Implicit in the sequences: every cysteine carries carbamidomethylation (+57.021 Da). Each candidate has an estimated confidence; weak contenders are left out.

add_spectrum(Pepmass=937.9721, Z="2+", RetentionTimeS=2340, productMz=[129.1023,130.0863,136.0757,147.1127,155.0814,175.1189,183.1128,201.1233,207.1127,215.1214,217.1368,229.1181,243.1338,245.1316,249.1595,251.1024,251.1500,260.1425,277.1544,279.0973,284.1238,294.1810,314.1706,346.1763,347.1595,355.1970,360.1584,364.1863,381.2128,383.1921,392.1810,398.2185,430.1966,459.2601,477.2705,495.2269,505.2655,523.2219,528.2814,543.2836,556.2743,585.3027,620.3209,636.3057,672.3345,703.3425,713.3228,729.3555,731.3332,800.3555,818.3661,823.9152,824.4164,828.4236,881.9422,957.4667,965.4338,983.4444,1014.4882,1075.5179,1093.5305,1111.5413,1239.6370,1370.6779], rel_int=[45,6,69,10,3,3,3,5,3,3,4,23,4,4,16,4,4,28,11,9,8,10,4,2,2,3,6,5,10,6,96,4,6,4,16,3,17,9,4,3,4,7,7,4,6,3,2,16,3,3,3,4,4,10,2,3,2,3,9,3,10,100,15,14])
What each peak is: 129.1023: y1-H2O, 130.0863: y1-NH3, 136.0757: imm. Y, 147.1127: y1, 155.0814: PG internal, 201.1233: a2, 217.1368: IM-CO internal, 229.1181: b2, 245.1316: IM internal, 251.1024: DY-CO internal, 260.1425: MK internal, 277.1544: y2-NH3, 279.0973: DY internal, 284.1238: PGE internal, 294.1810: y2, 364.1863: a3, 381.2128: y3, 383.1921: PGEV internal, 392.1810: b3, 477.2705: a4, 505.2655: b4, 523.2219: DYIM internal, 528.2814: y4, 556.2743: y11++, 585.3027: y5, 620.3209: y12++, 636.3057: b5, 672.3345: y6, 729.3555: y7, 823.9152: y15++, 824.4164: y15++ isotope, 828.4236: y8, 957.4667: y9, 1014.4882: y10, 1093.5305: y11-H2O, 1111.5413: y11, 1239.6370: y12, 1370.6779: y13
Ranking:
#1 IDYIMKPGEVGSGFSFK: 99%
Elemental formula: C87H131N19O25S
Calculated monoisotopic mass: 1873.9284 Da
Precursor mass error: +0.7 ppm
Intensity explained: 86%
Bond coverage: 15 of 16
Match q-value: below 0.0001
From protein: Elongation factor G (fusA, B6ENH1)
Protein's organism: Aliivibrio salmonicida
Order not fixed by the main ion series: I1-D2

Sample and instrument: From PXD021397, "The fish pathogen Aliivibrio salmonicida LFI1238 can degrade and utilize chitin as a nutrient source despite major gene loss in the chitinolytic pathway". Species sampled: Aliivibrio salmonicida LFI1238. Conditions of this sample: strain: LFI1238; medium: minimal medium with 1% beta-chitin as sole carbon source; time: mid-exponential phase. Peptides were generated by digestion with trypsin. Instrument used: Q Exactive. Fragmentation used: HCD.